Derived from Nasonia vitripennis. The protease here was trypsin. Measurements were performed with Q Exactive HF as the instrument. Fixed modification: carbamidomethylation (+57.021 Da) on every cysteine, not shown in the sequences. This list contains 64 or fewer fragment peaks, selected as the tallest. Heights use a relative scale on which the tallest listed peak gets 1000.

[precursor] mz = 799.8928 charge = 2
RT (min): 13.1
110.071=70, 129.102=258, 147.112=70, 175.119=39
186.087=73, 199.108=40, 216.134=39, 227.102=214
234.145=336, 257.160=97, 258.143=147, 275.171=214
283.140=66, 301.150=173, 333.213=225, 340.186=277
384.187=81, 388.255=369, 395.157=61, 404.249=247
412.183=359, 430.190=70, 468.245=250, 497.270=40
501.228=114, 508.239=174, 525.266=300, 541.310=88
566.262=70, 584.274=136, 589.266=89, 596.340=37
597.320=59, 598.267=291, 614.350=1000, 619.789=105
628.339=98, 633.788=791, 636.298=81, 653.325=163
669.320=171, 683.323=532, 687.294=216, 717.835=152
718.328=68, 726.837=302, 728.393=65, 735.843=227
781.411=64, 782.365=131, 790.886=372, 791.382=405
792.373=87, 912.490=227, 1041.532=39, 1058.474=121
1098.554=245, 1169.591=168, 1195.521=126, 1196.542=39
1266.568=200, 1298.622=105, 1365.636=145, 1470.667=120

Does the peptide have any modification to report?
None.

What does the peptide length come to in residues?
Residues: 16.

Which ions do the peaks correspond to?
633.79 -> b_13++, 683.32 -> b_14++, 791.38 -> parent-NH3++, 790.89 -> parent-H2O++, 412.18 -> b_4-H2O+, 234.15 -> y_2+, 726.84 -> b_15++, 598.27 -> b_12++, 129.10 -> y_1-H2O+, 404.25 -> y_4+, 1098.55 -> y_11+, 912.49 -> y_9+, 735.84 -> y_15++, 333.21 -> y_3+, 687.29 -> b_7+, 1266.57 -> b_13+, 301.15 -> b_3+, 1169.59 -> y_12+, 717.84 -> b_15-H2O++, 258.14 -> internal AVS, 1365.64 -> b_14+, 782.37 -> b_8-H2O+, 1195.52 -> b_12+, 1058.47 -> b_11+, 1470.67 -> y_15+, 501.23 -> b_5+, 1298.62 -> y_13+, 628.34 -> y_6+, 589.27 -> b_12-H2O++, 541.31 -> y_5+, 110.07 -> H immonium, 147.11 -> y_1+, 430.19 -> b_4+, 718.33 -> b_15-NH3++, 283.14 -> b_3-H2O+, 1041.53 -> y_10+, 216.13 -> y_2-H2O+

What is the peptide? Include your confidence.
KGDEAGEIGNSHAVSK [firm, 99%]

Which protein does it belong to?
Calcium-transporting ATPase (A0A7M7Q154), residues 285 to 300.

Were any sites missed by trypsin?
Yes, 1; the enzyme did not cut after K1.

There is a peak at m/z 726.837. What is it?
The ion b_15++ gives the peak at m/z 726.837; it corresponds to the first 15 residues (KGDEAGEIGNSHAVS), charge 2+.

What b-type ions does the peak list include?
b3, b4, b5, b7, b11, b12, b13, b14 and b15.